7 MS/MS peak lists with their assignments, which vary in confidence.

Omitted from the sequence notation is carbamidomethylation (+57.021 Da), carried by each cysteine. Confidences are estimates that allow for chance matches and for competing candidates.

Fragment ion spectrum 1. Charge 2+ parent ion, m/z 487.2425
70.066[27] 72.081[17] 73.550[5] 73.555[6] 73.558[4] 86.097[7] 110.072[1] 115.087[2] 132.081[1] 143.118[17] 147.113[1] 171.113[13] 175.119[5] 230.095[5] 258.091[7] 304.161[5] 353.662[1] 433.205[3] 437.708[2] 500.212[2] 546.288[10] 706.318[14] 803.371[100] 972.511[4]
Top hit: VAPCLEER (confident)
Explained peaks: {"imm. P": 70.07, "imm. V": 72.08, "imm. L/I": 86.10, "a2": 143.12, "b2": 171.11, "y1": 175.12, "int PC-CO": 230.10, "int PC": 258.09, "y2": 304.16, "y5(2+)": 353.66, "y3": 433.21, "y7(2+)": 437.71, "y4": 546.29, "y5": 706.32, "y6": 803.37}

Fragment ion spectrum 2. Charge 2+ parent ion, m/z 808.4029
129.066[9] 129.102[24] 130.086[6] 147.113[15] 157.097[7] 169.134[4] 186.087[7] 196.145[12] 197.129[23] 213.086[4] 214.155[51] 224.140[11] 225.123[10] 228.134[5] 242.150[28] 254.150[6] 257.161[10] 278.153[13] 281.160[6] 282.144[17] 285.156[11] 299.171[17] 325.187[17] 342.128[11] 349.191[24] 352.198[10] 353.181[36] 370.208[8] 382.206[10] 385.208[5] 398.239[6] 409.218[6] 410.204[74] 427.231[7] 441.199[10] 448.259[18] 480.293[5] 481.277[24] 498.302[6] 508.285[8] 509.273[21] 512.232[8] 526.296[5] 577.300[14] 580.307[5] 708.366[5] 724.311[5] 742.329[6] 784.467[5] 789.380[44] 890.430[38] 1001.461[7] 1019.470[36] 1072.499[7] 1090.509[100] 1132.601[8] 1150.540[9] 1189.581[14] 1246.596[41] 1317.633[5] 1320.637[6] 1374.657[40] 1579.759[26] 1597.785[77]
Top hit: QLGAGVAETPDEVAMK (confident)
Explained peaks: {"int GA": 129.07, "y1-H2O": 129.10, "y1-NH3": 130.09, "y1": 147.11, "int GV": 157.10, "int GAG": 186.09, "int PD": 213.09, "a2": 214.16, "b2-H2O": 224.14, "b2-NH3": 225.12, "int AGV": 228.13, "b2": 242.15, "y2": 278.15, "b3-H2O": 281.16, "b3-NH3": 282.14, "int GAGV": 285.16, "b3": 299.17, "int PDE": 342.13, "y3": 349.19, "b4-H2O": 352.20, "b4-NH3": 353.18, "b4": 370.21, "b5-H2O": 409.22, "b5-NH3": 410.20, "b5": 427.23, "int PDEV": 441.20, "y4": 448.26, "a6": 498.30, "b6-H2O": 508.29, "b6-NH3": 509.27, "int PDEVA": 512.23, "b6": 526.30, "y5": 577.30, "b7-NH3": 580.31, "b8-H2O": 708.37, "y7": 789.38, "y8": 890.43, "y9-H2O": 1001.46, "y9": 1019.47, "y10-H2O": 1072.50, "y10": 1090.51, "b12-H2O": 1150.54, "y11": 1189.58, "y12": 1246.60, "y13": 1317.63, "b14-H2O": 1320.64, "y14": 1374.66}

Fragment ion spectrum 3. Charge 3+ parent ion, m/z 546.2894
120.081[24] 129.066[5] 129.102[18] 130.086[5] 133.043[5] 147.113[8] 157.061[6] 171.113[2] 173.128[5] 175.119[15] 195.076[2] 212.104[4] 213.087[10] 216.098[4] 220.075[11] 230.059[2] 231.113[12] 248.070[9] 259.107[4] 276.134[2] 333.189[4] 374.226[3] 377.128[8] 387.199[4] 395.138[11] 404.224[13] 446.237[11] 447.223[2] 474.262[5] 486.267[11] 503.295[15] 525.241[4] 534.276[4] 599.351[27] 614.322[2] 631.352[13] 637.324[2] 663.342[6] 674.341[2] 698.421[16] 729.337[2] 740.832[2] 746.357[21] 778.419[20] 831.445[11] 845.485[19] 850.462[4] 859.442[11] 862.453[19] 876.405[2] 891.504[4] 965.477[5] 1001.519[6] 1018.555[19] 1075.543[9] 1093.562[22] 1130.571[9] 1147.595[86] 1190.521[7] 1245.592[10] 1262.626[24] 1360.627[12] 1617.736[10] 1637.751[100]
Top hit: HGKPNPDIFQVAASR (confident)
Explained peaks: {"imm. F": 120.08, "y1": 175.12, "y3": 333.19, "y4-NH3": 387.20, "y4": 404.22, "int FQVA": 446.24, "y5-NH3": 486.27, "y5": 503.30, "b5": 534.28, "y6-NH3": 614.32, "y6": 631.35, "b7-NH3": 729.34, "b7": 746.36, "y7": 778.42, "a8": 831.45, "b8": 859.44, "y8": 891.50}

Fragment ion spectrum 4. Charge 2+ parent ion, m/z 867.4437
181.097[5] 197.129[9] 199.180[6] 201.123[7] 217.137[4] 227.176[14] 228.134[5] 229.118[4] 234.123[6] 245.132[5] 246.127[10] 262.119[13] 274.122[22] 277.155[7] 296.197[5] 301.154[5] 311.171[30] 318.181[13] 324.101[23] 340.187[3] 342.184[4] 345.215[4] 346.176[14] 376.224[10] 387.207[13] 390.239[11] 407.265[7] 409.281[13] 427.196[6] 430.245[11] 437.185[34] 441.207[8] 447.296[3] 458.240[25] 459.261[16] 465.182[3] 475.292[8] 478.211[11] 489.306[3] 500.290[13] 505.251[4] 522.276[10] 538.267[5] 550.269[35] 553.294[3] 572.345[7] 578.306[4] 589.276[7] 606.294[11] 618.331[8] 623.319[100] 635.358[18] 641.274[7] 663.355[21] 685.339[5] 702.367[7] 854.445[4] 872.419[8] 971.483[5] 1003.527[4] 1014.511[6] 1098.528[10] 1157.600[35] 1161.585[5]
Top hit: LMPEIITEEVEGAFR (possible)
Explained peaks: {"a2": 217.14, "b2": 245.13, "b3": 342.18, "y11-H2O(2+)": 623.32}

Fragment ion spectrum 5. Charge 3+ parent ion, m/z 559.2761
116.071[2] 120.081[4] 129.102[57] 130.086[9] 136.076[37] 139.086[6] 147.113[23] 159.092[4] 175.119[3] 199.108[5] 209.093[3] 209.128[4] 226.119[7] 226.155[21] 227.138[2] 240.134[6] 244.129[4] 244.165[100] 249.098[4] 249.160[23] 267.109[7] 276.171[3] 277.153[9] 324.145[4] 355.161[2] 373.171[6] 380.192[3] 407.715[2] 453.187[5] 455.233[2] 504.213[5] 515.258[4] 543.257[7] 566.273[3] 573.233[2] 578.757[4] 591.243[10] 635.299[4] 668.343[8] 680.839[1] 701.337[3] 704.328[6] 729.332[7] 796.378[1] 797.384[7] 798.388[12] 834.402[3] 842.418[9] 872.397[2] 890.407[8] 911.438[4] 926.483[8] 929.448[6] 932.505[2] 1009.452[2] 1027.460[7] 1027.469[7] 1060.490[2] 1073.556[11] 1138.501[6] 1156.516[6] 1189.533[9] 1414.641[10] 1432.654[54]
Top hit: YLEHWLSMEKDPK (confident)
Explained peaks: {"y1-H2O": 129.10, "y1-NH3": 130.09, "imm. Y": 136.08, "y1": 147.11, "imm. W": 159.09, "y2-H2O": 226.16, "y2-NH3": 227.14, "int KD": 244.13, "y2": 244.17, "int EH-H2O": 249.10, "a2": 249.16, "int EH": 267.11, "b2": 277.15, "int HW": 324.15, "int EKD-H2O": 355.16, "int EKD": 373.17, "int LEH": 380.19, "int EHW": 453.19, "int MEKD": 504.21, "a4": 515.26, "b4": 543.26, "int LEHW": 566.27, "a5": 701.34, "b5": 729.33, "y7": 834.40, "b6": 842.42, "b7-H2O": 911.44, "b7": 929.45, "b8": 1060.49, "b9": 1189.53, "b11-H2O": 1414.64, "b11": 1432.65}

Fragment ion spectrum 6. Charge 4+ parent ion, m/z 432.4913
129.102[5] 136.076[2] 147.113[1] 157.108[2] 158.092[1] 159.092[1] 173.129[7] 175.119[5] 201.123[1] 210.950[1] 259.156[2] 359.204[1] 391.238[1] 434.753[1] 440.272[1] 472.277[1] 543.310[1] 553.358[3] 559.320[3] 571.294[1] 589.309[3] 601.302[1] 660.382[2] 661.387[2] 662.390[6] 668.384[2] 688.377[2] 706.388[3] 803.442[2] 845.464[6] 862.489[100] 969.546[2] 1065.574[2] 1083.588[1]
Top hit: KITEATNTSIDIHRK (probable)
Explained peaks: {"y1-H2O": 129.10, "y1": 147.11, "y6(2+)": 391.24, "y7(2+)": 434.75, "y3": 440.27, "b4": 472.28, "b5": 543.31, "y4": 553.36, "y5": 668.38, "y8": 969.55, "y9-H2O": 1065.57, "y9": 1083.59}

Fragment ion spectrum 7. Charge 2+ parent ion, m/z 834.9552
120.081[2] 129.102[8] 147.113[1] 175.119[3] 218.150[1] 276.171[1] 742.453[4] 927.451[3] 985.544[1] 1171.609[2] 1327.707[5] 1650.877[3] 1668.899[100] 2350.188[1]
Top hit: ILDRGEAGDNLGALVR (probable)
Explained peaks: {"y1": 175.12, "y7": 742.45, "b9": 927.45, "y10": 985.54, "y12": 1171.61, "y13": 1327.71, "parent": 1668.90}

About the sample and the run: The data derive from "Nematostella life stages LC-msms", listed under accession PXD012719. Species sampled: Nematostella vectensis. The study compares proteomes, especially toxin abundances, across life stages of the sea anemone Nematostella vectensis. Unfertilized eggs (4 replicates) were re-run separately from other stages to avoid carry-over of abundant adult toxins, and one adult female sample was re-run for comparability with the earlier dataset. The proteins had been digested by trypsin. Data were collected on Q Exactive. Peaks come from MaxQuant's processed lists, in which most multiply charged fragments are given as 1+.